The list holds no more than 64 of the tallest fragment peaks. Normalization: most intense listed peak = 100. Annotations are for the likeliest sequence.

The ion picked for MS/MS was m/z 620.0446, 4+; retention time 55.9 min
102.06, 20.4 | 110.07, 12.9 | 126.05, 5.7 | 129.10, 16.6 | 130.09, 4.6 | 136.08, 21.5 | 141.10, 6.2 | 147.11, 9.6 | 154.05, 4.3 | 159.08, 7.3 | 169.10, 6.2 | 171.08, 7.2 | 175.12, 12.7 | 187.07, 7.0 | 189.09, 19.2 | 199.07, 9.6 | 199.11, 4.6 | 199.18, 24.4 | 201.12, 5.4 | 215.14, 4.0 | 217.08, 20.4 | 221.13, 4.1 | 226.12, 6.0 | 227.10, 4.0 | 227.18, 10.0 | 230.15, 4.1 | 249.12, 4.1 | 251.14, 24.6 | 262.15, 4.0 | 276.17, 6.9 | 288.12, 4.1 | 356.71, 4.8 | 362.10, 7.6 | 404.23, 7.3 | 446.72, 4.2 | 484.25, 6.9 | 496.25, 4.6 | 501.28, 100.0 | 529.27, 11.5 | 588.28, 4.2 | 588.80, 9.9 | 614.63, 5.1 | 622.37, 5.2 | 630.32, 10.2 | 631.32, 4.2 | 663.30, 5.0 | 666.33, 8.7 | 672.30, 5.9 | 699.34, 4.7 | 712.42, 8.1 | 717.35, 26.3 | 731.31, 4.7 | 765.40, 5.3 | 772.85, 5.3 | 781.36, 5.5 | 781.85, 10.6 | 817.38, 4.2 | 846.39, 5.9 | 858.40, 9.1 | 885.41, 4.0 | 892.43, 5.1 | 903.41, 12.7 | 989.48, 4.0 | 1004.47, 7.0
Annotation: 102.06: imm E; 110.07: imm H; 159.08: int. SA; 175.12: y(1); 187.07: int. GE; 189.09: int. ES-CO; 199.07: int. ES-H2O; 199.11: int. EP-CO; 199.18: a(2); 201.12: int. IS; 215.14: int. LT; 217.08: int. ES; 226.12: int. PQ; 227.10: int. EP; 227.18: b(2); 251.14: y(4) 2+; 276.17: y(2); 288.12: int. TGE; 404.23: y(3); 484.25: y(4)-NH3; 501.28: y(4); 630.32: y(5); 672.30: b(13)-NH3 2+; 699.34: y(6)-H2O; 717.35: y(6); 846.39: y(7); 885.41: y(8)-H2O; 903.41: y(8); 1004.47: y(9)
Top candidate: IISAHGC[+47.9847]KVDNSSLTGESEPQTR 30% / none of these 70%
Neutral mass: 2476.149 Da

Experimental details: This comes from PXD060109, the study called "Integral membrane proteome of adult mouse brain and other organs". Source organism: Mus musculus. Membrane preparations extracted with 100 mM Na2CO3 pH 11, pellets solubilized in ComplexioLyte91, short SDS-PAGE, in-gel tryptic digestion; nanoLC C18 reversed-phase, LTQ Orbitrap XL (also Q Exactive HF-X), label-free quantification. Experimental condition: genotype: wild type; material: forebrain; extract: integral membrane fraction (carbonate-extracted); time: adult. Peptides were generated by digestion with trypsin.